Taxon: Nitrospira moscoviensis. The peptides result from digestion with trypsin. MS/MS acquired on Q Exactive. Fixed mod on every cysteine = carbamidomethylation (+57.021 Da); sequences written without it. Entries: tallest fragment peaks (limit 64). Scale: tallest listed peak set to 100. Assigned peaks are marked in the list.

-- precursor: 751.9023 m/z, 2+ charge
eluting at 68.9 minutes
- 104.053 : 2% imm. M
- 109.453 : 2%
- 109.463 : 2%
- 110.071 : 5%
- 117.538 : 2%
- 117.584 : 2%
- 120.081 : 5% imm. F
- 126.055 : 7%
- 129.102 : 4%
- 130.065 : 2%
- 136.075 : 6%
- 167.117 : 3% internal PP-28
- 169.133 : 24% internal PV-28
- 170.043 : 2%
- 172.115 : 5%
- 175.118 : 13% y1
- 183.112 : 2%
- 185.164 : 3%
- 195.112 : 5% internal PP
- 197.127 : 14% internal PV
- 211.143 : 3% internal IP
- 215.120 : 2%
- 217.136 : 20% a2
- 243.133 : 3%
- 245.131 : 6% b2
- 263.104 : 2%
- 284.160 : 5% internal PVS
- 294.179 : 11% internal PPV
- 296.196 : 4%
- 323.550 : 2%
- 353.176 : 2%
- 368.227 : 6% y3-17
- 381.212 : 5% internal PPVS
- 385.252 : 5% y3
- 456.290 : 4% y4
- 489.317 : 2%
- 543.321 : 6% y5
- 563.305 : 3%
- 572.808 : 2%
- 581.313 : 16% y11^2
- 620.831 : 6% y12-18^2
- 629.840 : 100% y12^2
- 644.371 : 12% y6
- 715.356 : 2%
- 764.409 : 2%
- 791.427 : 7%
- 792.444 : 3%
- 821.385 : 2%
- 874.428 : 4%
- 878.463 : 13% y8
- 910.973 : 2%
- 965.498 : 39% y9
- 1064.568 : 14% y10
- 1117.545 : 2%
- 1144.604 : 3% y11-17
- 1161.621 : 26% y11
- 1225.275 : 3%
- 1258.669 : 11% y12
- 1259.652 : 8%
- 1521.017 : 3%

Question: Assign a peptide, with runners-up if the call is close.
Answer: MIPPVSSFTSAPLR [near certain, 99%]

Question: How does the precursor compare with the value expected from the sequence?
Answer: The deviation from the calculated m/z of 751.9054 is -4.1 ppm.

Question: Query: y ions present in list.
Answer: y1, y3, y4, y5, y6, y8, y9, y10, y11 and y12.

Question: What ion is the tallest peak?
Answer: The ion y12^2 gives the peak at m/z 629.840; it corresponds to the last 12 residues (PPVSSFTSAPLR), charge 2+.

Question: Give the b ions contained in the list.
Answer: b2.